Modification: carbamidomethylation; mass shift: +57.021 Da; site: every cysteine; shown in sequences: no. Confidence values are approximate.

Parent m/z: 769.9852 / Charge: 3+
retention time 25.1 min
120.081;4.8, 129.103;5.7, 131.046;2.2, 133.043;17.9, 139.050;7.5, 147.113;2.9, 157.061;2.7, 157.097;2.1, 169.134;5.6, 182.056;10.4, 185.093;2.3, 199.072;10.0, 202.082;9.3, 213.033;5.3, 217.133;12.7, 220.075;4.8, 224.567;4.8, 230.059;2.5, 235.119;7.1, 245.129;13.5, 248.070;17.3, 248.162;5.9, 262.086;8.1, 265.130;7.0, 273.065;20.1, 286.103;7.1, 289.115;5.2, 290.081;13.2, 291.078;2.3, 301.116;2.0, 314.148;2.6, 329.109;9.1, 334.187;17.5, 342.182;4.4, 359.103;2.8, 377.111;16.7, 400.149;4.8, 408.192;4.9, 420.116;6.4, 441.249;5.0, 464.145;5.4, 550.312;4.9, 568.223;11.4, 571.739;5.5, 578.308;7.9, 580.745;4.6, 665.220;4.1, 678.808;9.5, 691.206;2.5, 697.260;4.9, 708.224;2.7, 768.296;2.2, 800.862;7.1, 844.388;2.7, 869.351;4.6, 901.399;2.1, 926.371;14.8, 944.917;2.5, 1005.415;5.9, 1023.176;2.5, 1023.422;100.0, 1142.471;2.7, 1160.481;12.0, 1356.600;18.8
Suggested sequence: (carb)-SCESNSPFPVHPGTAECCTK (0.80)
Observed mass: 2306.934 Da
Annotated peaks: 1023.422 [y9], 273.065 [b2-H2O], 1356.600 [y12], 133.043 [imm(C(cam))], 334.187 [int(PVH)], 377.111 [int(CES)], 926.371 [y8], 245.129 [int(PF)], 290.081 [int(CE)], 217.133 [int(PF-CO)], 1160.481 [y10], 568.223 [y4], 678.808 [y12²⁺], 202.082 [int(SN)], 262.086 [int(CT)], 578.308 [int(PFPVH)], 800.862 [y14²⁺], 235.119 [int(HP)], 420.116 [b3], 248.162 [y2], 1005.415 [y9-H2O], 129.103 [y1-H2O], 571.739 [y10-H2O²⁺], 289.115 [int(SNS)], 441.249 [int(PFPV)], 697.260 [y5], 408.192 [y3], 120.081 [imm(F)], 869.351 [y7], 580.745 [y10²⁺], 342.182 [int(PFP)], 147.113 [y1], 359.103 [int(CES-H2O)], 708.224 [b6], 1142.471 [y10-H2O], 844.388 [y15²⁺], 691.206 [b6-NH3], 944.917 [y17²⁺], 185.093 [int(SP)], 291.078 [b2], 768.296 [y6], 131.046 [b1], 157.097 [int(SP-CO)], 901.399 [y16²⁺]

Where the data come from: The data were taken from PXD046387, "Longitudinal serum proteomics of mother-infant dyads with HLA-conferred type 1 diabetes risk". Source organism: Homo sapiens. Serum proteomes were profiled longitudinally in mother-infant dyads with HLA-conferred type 1 diabetes susceptibility, where infants were weaned to extensively hydrolyzed or regular infant formula. Maternal samples were taken in pregnancy, at delivery and postpartum, and infant samples from cord blood onward, to study feeding effects, dyad correlations and perinatal and age-related changes. Sample conditions: material: serum; clinical group: HLA-conferred type 1 diabetes risk. Proteins were proteolysed with trypsin. Which instrument and fragmentation? Q Exactive HF and HCD.